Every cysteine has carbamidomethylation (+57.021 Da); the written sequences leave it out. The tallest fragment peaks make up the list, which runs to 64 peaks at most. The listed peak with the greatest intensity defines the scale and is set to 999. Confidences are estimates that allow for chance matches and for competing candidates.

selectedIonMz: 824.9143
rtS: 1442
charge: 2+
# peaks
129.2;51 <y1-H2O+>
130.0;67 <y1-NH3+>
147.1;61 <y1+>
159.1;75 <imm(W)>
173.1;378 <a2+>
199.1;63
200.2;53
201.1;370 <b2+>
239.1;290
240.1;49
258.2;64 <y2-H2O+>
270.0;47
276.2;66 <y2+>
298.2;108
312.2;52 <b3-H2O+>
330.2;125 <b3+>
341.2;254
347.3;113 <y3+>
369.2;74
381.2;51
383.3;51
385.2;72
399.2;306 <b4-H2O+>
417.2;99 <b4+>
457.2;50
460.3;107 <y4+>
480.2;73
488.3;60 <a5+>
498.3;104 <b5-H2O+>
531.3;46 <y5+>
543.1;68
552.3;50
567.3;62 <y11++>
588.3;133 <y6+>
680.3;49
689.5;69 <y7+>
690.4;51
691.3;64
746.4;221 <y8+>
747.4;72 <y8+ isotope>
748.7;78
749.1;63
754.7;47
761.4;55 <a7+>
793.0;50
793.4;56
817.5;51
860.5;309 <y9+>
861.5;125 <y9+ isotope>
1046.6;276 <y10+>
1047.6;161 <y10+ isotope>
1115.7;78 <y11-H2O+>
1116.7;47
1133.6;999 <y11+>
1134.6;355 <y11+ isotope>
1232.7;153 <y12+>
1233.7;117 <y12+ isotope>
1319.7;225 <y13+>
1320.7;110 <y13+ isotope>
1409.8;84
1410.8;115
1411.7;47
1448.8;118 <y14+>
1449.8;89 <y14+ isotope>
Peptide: TVESVSWNGTGALAEK (0.99)
Modifications: none | Precursor mass error: +2.2 ppm | Bond coverage: 14 of 15 | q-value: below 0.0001 | Source protein: Uncharacterized protein (Nmar_1041, A9A3K5) | Precursor neutral mass: 1647.814 Da | Order not fixed by the main ion series: T1-V2

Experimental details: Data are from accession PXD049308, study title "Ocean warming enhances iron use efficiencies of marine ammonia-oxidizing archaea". Sample from Nitrosopumilus maritimus SCM1. Recorded for this sample: strain: SCM1; material: whole cells; medium: trace metal clean medium with 1 mM ammonia. The peptides result from digestion with trypsin. The data come from Orbitrap Fusion. Fragment m/z values are accurate only to about 0.5.